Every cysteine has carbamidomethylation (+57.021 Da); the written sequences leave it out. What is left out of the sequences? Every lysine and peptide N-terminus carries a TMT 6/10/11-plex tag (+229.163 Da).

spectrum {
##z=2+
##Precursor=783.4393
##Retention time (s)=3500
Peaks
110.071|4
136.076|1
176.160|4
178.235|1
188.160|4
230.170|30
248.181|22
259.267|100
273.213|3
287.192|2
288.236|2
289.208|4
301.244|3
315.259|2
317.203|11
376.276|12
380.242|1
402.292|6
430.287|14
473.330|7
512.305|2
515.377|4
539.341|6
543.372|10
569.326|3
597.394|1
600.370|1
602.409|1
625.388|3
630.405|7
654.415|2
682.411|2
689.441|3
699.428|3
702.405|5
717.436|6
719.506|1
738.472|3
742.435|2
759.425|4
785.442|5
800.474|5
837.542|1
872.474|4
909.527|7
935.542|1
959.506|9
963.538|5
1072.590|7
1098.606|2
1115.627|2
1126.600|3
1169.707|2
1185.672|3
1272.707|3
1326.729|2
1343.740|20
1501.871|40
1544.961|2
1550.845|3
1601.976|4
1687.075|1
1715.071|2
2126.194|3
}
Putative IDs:
* SLLSSM[+15.9949]YYK (secure, 99%)
Modified residues: oxidation on M6; Error: +4.1 ppm; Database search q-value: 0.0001; Taxon: Bacillus subtilis; Precursor neutral mass: 1564.864 Da; Order not fixed by the main ion series: none
Assigned peaks: 230.170 (whole tag), 430.287 (b2), 376.276 (y1), 317.203 (b1), 543.372 (b3), 959.506 (y6-CH4SO), 1072.590 (y7-CH4SO), 630.405 (b4), 539.341 (y2), 717.436 (b5), 402.292 (a2), 702.405 (y3), 785.442 (y4-CH4SO), 800.474 (b6-CH4SO), 963.538 (b7-CH4SO), 872.474 (y5-CH4SO), 289.208 (a1), 515.377 (a3), 699.428 (b5-H2O), 689.441 (a5), 1126.600 (b8-CH4SO), 1185.672 (y8-CH4SO), 136.076 (immonium Y), 602.409 (a4)

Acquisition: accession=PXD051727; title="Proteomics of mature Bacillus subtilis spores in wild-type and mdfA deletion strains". Sample from Bacillus subtilis PY79. Sample conditions: strain: PY79; material: mature spores; extract: high pH reversed-phase peptide fraction; fraction: 6. Protease for the digest: trypsin. For these measurements the instrument was Orbitrap Fusion.